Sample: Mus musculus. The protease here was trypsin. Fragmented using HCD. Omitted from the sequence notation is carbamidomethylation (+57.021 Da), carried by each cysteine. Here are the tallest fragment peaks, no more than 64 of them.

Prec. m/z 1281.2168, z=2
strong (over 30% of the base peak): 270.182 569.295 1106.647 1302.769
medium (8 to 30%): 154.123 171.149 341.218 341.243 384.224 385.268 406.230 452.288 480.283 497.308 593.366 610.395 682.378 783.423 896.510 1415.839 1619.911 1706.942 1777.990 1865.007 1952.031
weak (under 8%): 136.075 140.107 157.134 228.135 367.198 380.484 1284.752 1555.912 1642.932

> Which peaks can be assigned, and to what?
y(4): 406.230
y(5) +Y: 569.295
y(6) +I: 682.378
y(7) +T: 783.423
y(8) +L: 896.510
y(10) +PL: 1106.647
y(12) +PV: 1302.769
y(15) +GM[Oxidation]L: 1619.911
y(16) +S: 1706.942
y(17) +A: 1777.990
y(18) +S: 1865.007
y(19) +S: 1952.031
b(3) +GVI: 270.182
b(5) +LN: 497.308
b(6) +I: 610.395
y(12)-H2O: 1284.752
y(15)-CH4SO: 1555.912
b(5)-NH3: 480.283
b(6)-NH3: 593.366
LN internal: 228.135
ILN internal: 341.218
Y immonium: 136.075

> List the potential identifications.
  GVILNISSASGM[Oxidation]LPVPLLTIYSATK (confident, 99%)

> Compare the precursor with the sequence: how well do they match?
Error +0.2 ppm vs. calculated m/z 1281.2166.